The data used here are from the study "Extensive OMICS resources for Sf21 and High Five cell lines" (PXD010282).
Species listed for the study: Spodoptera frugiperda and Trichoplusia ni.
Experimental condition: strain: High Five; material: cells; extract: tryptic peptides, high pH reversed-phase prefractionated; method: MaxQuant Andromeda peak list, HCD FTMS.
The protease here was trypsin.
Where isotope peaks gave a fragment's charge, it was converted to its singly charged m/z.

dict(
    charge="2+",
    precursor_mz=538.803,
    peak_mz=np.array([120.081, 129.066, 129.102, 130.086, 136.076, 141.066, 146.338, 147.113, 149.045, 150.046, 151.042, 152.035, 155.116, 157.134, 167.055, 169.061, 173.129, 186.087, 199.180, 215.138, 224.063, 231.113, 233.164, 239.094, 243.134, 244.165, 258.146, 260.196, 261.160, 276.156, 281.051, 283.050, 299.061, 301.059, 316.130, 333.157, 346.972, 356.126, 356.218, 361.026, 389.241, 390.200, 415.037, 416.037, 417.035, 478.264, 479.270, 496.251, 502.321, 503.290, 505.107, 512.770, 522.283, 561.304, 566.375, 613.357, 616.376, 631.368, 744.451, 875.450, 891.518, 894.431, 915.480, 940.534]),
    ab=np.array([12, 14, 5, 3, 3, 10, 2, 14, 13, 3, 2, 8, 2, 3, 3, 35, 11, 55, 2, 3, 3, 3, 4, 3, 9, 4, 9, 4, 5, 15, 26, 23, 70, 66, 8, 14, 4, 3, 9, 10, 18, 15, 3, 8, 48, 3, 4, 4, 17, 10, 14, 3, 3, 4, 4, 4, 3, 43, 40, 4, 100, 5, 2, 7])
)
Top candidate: GQFLEIIEK (0.99)
Mods: none
Calculated monoisotopic mass: 1075.5914 Da
Explained intensity: 52%
Residues the ladder does not order: G1-Q2
Labelled peaks:
- y7, 891.518
- b2, 186.087
- y5, 631.368
- y6, 744.451
- b2-NH3, 169.061
- y3, 389.241
- y4, 502.321
- int. FLE, 390.200
- y2, 276.156
- b3, 333.157
- y1, 147.113
- F immonium, 120.081
- int. FLEI, 503.290
- int. LEI, 356.218
- int. LE, 243.134
- y2-H2O, 258.146
- b3-NH3, 316.130
- y1-H2O, 129.102
- int. FL, 261.160
- int. FL-CO, 233.164
- y5-H2O, 613.357
- y1-NH3, 130.086
- int. LE-CO, 215.138